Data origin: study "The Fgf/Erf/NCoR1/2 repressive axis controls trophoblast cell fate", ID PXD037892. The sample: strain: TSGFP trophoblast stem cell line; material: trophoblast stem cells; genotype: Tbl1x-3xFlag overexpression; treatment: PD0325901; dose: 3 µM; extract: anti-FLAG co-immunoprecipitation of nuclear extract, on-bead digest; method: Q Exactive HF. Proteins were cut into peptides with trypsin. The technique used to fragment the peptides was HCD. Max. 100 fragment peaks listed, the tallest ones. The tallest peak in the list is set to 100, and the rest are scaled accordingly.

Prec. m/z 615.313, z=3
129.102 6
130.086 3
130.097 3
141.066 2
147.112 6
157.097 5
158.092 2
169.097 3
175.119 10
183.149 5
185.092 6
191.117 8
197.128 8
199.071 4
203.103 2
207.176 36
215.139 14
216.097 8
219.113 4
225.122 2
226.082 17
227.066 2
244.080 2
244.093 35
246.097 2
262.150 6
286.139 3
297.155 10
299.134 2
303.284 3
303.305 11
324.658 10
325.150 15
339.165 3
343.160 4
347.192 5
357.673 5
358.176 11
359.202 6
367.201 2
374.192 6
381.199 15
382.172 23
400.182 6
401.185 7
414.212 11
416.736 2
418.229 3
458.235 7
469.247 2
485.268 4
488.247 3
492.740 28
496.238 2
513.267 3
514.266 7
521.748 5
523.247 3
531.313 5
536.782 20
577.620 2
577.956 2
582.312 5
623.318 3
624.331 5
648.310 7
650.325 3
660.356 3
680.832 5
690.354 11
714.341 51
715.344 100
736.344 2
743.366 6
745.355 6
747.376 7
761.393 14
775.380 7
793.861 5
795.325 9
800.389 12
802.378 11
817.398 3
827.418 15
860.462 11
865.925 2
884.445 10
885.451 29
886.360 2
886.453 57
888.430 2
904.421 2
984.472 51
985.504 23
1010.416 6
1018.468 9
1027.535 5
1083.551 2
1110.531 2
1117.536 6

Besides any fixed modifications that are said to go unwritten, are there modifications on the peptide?
No modification to report.

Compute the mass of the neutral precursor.
1842.917 Da [(m/z − 1.00728) × 3].

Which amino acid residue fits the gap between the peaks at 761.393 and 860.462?
The match is valine (V): gap 99.069, residue mass 99.068.

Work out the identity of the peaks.
| m/z | ion |
|---|---|
| 175.119 | y1 +R |
| 458.235 | y4 +PAD |
| 743.366 | y7 +PST |
| 800.389 | y8 +G |
| 984.472 | y10 +PS |
| 492.740 | y10²⁺ |
| 1083.551 | y11 +V |
| 817.398 | y16²⁺ |
| 865.925 | y17²⁺ +P |
| 577.620 | y17³⁺ |
| 624.331 | b6 |
| 761.393 | b7 +H |
| 381.199 | b7²⁺ |
| 860.462 | b8 +V |
| 158.092 | y1-NH3 |
| 514.266 | b10-NH3²⁺ |
| 183.149 | a2 |
| 577.956 | y17³⁺+i |

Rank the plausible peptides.
LPAEVNHVPSGPSTPADR
Certainty: 99%
Further peaks fit a co-eluting peptide: ENVGLPEESPR (2+, m/z 613.80): b2 244.093, b3 343.160, y3 359.202, b4 400.182, y4 488.247, b5 513.267, y6 714.341, y8 884.445